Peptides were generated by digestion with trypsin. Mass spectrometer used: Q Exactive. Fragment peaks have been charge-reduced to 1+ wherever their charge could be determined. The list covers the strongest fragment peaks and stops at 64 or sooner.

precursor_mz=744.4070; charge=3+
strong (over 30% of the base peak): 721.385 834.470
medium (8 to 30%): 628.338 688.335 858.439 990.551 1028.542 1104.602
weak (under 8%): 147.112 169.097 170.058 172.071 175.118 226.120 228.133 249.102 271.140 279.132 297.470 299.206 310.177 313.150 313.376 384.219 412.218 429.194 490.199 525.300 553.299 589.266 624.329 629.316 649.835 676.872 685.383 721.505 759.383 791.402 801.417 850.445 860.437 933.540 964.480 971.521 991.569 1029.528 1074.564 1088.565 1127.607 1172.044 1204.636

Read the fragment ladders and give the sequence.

In neutral form, the 3+ precursor at m/z 744.4070 has a mass of 2230.199 Da.

Beginning at water plus a proton (19.018), read the y ions from the C-terminus:
y1 147.112: +128.094 = K
y2 310.177: +163.065 = Y
y? 553.299: +243.122 = a gap, perhaps D + K, or R + S
y? 624.329: +71.030 = A
y? 721.385: +97.056 = P
y? 834.470: +113.085 = L/I
y? 933.540: +99.070 = V
y? 990.551: +57.011 = G
y? 1104.602: +114.051 = N
From the last y ion to the whole peptide (MH+): 1126.60 = a gap, left open

b ions read from the N-terminal end; the starting point is a proton (1.007):
b? 490.199: +489.192 = a gap, left open
b? 589.266: +99.067 = V
b? 688.335: +99.069 = V
b? 801.417: +113.082 = L/I
b? 858.439: +57.022 = G
b? 971.521: +113.082 = L/I
b? 1028.542: +57.021 = G
b? 1127.607: +99.065 = V

From these steps alone: [489.192]VVLGLGVNGVLPA[243.122]YK. L is written for L/I.

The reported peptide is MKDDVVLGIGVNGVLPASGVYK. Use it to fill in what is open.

489.192 Da is MKDD, whose residues add up to 489.189.
243.122 Da is SGV, whose residues add up to 243.122.
Whole peptide: calculated 2230.203 Da, measured 2230.199.

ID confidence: very high
What each peak is: 147.112 [y1], 169.097 [internal PA], 172.071 [internal NG], 228.133 [internal GIG], 271.140 [internal GVN], 310.177 [y2], 313.150 [internal PASG], 412.218 [internal PASGV], 429.194 [internal DDVV], 490.199 [b4], 553.299 [y5], 589.266 [b5], 624.329 [y6], 649.835 [b13²⁺], 688.335 [b6], 721.385 [y7], 801.417 [b7], 834.470 [y8], 858.439 [b8], 933.540 [y9], 971.521 [b9], 990.551 [y10], 1028.542 [b10], 1104.602 [y11], 1127.607 [b11]